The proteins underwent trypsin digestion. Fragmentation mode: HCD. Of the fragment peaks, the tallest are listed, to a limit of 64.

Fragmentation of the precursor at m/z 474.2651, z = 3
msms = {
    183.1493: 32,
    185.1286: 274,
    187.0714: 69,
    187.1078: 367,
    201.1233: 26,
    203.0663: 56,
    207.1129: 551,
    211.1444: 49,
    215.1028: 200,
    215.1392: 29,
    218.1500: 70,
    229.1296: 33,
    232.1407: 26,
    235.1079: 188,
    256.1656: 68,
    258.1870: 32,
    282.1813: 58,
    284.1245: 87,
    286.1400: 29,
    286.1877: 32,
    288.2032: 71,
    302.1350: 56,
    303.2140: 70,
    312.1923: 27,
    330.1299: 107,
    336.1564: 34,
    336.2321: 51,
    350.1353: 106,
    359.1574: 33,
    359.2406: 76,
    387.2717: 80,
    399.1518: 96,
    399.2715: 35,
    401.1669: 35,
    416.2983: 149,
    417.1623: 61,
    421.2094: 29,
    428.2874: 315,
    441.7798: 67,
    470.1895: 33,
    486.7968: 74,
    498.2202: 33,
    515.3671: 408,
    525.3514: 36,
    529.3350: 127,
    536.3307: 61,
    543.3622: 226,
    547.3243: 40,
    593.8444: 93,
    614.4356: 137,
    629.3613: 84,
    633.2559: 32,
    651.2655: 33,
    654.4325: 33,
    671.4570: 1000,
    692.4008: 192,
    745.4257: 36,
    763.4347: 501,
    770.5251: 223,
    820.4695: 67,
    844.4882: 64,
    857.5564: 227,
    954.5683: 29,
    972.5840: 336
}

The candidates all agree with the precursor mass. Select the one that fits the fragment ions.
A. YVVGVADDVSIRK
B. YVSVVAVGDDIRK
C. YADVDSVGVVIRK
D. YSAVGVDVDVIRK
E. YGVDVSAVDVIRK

Answer: C
The number of matched b and y ions is 3 for A, 3 for B, 17 for C, 7 for D and 5 for E.

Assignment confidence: confident, 99%
Peak labels: int(AD) = 187.0714 | int(SV) = 187.1078 | int(DS) = 203.0663 | a2 = 207.1129 | int(DV) = 215.1028 | b2 = 235.1079 | y4^2 = 258.1870 | int(VDS-18) = 284.1245 | int(ADV) = 286.1400 | y2-17 = 286.1877 | int(VDS) = 302.1350 | y2 = 303.2140 | int(DVD) = 330.1299 | y6^2 = 336.2321 | b3 = 350.1353 | int(DSVG) = 359.1574 | y3-17 = 399.2715 | int(ADVD) = 401.1669 | y3 = 416.2983 | int(DVDS) = 417.1623 | y9^2 = 486.7968 | y4 = 515.3671 | y10^2 = 536.3307 | y11^2 = 593.8444 | y5 = 614.4356 | y12^2 = 629.3613 | b6-18 = 633.2559 | b6 = 651.2655 | y6-17 = 654.4325 | y6 = 671.4570 | y7 = 770.5251 | y8 = 857.5564 | y9-18 = 954.5683 | y9 = 972.5840
Likely interfering peptide: ALAYTPLAK (2+, m/z 474.28): b2 = 185.1286 | y2 = 218.1500 | b3 = 256.1656 | y4 = 428.2874 | y5 = 529.3350 | y6 = 692.4008 | y7 = 763.4347